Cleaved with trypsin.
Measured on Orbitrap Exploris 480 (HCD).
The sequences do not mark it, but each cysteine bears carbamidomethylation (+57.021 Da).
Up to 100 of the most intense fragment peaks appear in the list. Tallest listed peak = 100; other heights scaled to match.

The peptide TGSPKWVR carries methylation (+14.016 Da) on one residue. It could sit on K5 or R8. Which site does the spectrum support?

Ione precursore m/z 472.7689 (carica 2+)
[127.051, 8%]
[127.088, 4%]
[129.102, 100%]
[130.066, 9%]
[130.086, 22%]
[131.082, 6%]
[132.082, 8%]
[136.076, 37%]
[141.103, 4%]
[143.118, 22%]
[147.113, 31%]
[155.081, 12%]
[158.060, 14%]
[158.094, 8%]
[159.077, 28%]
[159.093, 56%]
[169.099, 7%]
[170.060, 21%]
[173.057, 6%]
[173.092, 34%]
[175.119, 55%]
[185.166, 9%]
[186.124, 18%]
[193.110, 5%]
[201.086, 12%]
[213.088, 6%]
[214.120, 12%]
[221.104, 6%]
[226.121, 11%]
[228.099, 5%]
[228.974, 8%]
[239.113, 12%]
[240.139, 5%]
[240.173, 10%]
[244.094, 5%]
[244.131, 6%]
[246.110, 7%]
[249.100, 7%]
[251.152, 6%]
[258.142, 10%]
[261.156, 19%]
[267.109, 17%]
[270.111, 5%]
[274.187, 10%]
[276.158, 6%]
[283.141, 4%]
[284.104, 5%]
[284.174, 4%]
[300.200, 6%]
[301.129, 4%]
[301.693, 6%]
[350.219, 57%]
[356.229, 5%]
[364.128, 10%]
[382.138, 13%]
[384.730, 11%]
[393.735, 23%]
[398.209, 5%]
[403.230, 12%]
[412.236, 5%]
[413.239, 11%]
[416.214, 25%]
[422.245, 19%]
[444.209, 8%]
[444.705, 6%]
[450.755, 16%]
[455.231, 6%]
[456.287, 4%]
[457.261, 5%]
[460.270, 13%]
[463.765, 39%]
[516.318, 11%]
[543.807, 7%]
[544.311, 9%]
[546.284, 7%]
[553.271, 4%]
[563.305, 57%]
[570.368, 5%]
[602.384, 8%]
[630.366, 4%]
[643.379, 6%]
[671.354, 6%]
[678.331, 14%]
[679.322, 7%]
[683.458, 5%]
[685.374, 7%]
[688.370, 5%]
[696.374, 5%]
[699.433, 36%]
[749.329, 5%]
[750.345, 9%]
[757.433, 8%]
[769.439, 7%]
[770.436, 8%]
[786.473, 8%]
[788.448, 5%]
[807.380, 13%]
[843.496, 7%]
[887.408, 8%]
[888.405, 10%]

The modified site is K5, giving TGSPK[+14.0157]WVR. The observation of y1 at 175.119, y2 at 274.187 and y3 at 460.270 is consistent with K5 and inconsistent with R8.

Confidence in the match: probable
Fragment matches: 350.219 y5^2; 159.093 imm W; 175.119 y1; 463.765 parent-H2O^2; 699.433 y5; 159.077 b2; 393.735 y6^2; 422.245 y7^2; 460.270 y3; 413.239 y7-H2O^2; 384.730 y6-H2O^2; 274.187 y2; 158.094 y1-NH3; 602.384 y4; 786.473 y6; 246.110 b3; 843.496 y7; 769.439 y6-NH3; 131.082 a2; 301.693 y4^2; 671.354 b6; 228.099 b3-H2O